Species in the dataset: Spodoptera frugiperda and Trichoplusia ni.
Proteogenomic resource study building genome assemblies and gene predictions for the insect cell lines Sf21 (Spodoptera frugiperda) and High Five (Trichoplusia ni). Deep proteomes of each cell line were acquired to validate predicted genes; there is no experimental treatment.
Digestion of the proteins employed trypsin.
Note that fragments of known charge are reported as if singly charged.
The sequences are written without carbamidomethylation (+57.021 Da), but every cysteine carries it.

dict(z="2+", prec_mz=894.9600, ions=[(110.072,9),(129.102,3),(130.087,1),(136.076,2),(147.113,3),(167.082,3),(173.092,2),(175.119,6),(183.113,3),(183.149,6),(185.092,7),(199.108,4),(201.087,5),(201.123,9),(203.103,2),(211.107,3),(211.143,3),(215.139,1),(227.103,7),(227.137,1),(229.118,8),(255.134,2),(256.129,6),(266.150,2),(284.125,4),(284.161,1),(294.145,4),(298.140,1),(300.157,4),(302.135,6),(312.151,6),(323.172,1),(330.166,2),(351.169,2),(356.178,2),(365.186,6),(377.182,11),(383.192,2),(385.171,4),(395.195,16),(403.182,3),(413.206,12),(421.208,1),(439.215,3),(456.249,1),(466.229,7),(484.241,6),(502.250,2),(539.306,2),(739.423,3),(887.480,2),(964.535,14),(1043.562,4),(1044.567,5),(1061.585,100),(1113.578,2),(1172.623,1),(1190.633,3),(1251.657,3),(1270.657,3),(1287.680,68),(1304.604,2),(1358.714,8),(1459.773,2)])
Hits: {"EVTTAPEPPQSLNLHR": 0.90}
Chemical formula: C77H125N23O26
Monoisotopic mass: 1787.9166 Da
Error: -6.2 ppm
Explained intensity: 72%
Bond coverage: 10 of 15
Neutral mass: 1787.905 Da
Order taken from the database: E1-V2, P9-Q10, S11-L12, N13-H15
Annotated peaks:
mz,ion
1061.585,y9
1287.680,y11
395.195,int APEP
964.535,y8
413.206,b4-H2O
201.123,a2
110.072,immonium H
229.118,b2
1358.714,y12
227.103,int PE
185.092,int TT-H2O
175.119,y1
484.241,b5-H2O
1044.567,y9-NH3
199.108,int PE-CO
739.423,y6
1270.657,y11-NH3
211.107,b2-H2O
1190.633,y10
330.166,b3
539.306,y4
502.250,b5
203.103,int TT
1459.773,y13
173.092,int TA
1172.623,y10-H2O
298.140,int APE
323.172,int PPQ
421.208,int PEPP